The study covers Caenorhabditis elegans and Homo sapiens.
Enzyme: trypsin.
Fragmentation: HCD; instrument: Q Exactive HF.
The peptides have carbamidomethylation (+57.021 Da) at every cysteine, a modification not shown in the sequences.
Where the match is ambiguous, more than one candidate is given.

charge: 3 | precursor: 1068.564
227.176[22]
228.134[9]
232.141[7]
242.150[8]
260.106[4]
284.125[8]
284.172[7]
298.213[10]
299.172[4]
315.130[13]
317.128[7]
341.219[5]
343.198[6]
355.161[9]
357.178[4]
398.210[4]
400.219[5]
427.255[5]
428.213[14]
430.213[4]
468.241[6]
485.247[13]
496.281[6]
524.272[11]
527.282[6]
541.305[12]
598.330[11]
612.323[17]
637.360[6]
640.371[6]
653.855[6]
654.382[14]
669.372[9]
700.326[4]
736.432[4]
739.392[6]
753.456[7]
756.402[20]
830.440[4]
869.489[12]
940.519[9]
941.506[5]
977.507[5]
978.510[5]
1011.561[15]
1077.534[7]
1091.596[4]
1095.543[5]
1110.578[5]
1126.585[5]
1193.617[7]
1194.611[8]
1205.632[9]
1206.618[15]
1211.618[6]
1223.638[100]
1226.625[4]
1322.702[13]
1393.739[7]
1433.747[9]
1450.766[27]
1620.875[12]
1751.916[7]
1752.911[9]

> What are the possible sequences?
IIAENLVDNGATLQMGIGAVPDAALSALSNHK
P(correct): 0.99
Also possible: none found

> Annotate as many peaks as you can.
227.176,b2
228.134,internal NL
242.150,internal LQ
260.106,internal QM
284.125,internal PDA
284.172,y2
298.213,b3
299.172,internal GIGA
315.130,internal AEN
317.128,internal QMG
341.219,internal IGAV
343.198,internal TLQ
355.161,internal PDAA
357.178,internal ENL
398.210,y3
427.255,b4
428.213,internal IAEN
430.213,internal LQMG
485.247,y4
524.272,b5-NH3
541.305,b5
598.330,y5
612.323,y12++
637.360,b6-NH3
654.382,b6
669.372,y6
736.432,b7-NH3
753.456,b7
756.402,y7
869.489,y8
940.519,y9
1011.561,y10
1110.578,b11
1126.585,y11
1193.617,b12-H2O
1194.611,b12-NH3
1205.632,y12-H2O
1206.618,y12-NH3
1211.618,b12
1223.638,y12
1322.702,y13
1393.739,y14
1433.747,y15-NH3
1450.766,y15
1620.875,y17
1751.916,y18
1752.911,y18 M+1

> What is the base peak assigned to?
The peak at m/z 1223.638 belongs to y12, i.e. the last 12 residues (PDAALSALSNHK), charge 1+.

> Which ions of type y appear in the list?
y2, y3, y4, y5, y6, y7, y8, y9, y10, y11, y12, y13, y14, y15, y17 and y18.

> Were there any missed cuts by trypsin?
No missed sites.